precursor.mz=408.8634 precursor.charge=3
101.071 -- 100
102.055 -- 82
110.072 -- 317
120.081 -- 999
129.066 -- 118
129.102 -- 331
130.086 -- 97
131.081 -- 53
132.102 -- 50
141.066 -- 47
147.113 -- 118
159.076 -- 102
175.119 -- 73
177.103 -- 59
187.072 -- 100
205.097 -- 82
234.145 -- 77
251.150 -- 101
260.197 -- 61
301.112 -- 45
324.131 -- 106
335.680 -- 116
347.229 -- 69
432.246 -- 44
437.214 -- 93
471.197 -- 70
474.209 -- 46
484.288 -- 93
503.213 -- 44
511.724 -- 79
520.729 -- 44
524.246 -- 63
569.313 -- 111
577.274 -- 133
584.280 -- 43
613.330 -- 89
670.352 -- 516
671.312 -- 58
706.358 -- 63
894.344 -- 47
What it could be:
  AGENFHHGDKL, probability 0.95
Modifications: none; Chemical formula: C53H77N17O17; Organism: Saccharomyces cerevisiae; Measured neutral mass: 1223.568 Da; Peptide ends: one end was not made by the enzyme
Annotation: {"101.071": "a(2)", "102.055": "imm. E", "110.072": "imm. H", "120.081": "imm. F", "129.066": "b(2)", "132.102": "y(1)", "159.076": "GE-CO internal", "187.072": "GE internal", "260.197": "y(2)", "432.246": "y(4)", "569.313": "y(5)", "577.274": "y(10)²⁺", "706.358": "y(6)"}

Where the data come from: The peptides come from proteins digested with trypsin. Tandem mass spectra were obtained by HCD.